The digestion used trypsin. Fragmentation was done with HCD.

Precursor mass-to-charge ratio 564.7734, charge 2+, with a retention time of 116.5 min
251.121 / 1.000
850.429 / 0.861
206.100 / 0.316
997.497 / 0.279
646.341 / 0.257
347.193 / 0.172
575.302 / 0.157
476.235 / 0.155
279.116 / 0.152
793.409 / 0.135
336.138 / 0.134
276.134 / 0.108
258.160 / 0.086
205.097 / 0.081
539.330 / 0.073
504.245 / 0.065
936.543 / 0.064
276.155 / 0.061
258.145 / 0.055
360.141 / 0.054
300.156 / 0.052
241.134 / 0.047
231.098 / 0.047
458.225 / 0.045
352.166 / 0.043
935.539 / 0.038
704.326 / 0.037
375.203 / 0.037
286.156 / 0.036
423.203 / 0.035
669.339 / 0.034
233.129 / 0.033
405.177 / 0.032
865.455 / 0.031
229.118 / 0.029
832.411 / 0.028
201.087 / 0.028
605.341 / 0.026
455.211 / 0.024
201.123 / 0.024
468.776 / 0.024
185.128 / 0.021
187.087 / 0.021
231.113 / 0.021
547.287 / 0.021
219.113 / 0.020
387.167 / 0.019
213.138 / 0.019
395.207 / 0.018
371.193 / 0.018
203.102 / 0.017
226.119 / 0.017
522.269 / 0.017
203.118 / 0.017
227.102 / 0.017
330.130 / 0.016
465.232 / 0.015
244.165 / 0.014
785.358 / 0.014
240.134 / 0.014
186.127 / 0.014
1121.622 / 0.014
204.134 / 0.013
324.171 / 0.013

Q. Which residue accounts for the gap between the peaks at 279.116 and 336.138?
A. gap=57.022; residue=glycine (G); residue mass=57.021

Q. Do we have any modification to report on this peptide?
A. No modifications to list.

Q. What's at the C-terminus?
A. That is lysine (K).

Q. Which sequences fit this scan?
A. MFGFAVEAEK
ID confidence: 0.99

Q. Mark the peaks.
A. 251.121 [a2] | 850.429 [y8] | 997.497 [y9] | 646.341 [y6] | 347.193 [y3] | 575.302 [y5] | 476.235 [y4] | 279.116 [b2] | 793.409 [y7] | 336.138 [b3] | 276.134 [internal GFA] | 205.097 [internal FG] | 276.155 [y2] | 258.145 [y2-H2O] | 300.156 [internal AVE] | 458.225 [y4-H2O] | 352.166 [internal FGF] | 375.203 [internal GFAV] | 423.203 [internal FGFA] | 229.118 [internal VE] | 201.087 [internal EA] | 201.123 [internal VE-CO] | 219.113 [internal FA] | 371.193 [internal AVEA] | 330.130 [internal EAE]

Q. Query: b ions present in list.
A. b2 and b3.